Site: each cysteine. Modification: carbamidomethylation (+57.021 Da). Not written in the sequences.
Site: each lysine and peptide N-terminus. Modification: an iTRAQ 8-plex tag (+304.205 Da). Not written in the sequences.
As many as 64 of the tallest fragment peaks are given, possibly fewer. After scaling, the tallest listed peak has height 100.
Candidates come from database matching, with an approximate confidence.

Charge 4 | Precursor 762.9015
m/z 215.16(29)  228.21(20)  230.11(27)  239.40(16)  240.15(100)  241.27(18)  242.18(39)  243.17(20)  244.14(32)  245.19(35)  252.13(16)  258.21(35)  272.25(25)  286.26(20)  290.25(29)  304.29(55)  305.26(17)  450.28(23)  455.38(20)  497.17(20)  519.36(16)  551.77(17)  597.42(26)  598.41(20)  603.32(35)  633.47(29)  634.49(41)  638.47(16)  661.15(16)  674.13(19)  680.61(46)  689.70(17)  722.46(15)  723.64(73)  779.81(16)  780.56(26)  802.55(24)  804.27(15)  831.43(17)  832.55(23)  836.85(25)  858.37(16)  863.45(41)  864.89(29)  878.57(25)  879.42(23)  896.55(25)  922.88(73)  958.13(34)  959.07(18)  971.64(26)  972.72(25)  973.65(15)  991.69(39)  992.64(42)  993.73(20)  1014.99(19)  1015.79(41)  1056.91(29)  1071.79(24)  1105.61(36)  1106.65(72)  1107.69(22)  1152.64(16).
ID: TLNDDENVDGLLVQLPLPEHIDER 0.99
Formula: C125[13C]7H214N35[15N]O46
Precursor mass error: +1.7 ppm
Explained intensity: 31%
Backbone bonds with an ion: 11 of 23
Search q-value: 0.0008
Protein match: methenyltetrahydrofolate cyclohydrolase (Mthfd2, A0A8I6GID3)
Observed mass: 3047.577 Da
Fragment annotation:
  723.64 y12 2+
  922.88 y16 2+
  1106.65 b7
  304.29 y2
  992.64 b6
  863.45 b5
  1105.61 y9
  633.47 b3
  836.85 y14 2+
  802.55 b12 2+
  1107.69 b7 13C
  993.73 b6 13C
  286.26 y2-H2O
  674.13 y11 2+
  519.36 b2

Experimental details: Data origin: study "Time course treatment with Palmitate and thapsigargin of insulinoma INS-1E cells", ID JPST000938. Sample source (organism): Rattus rattus. Sample details: material: INS-1E insulinoma cells; strain: INS-1E. Peptides were produced with trypsin as the protease. Note that the data were acquired on LTQ Orbitrap Velos with CID fragmentation. The fragment scans are low resolution (about ±0.5 m/z).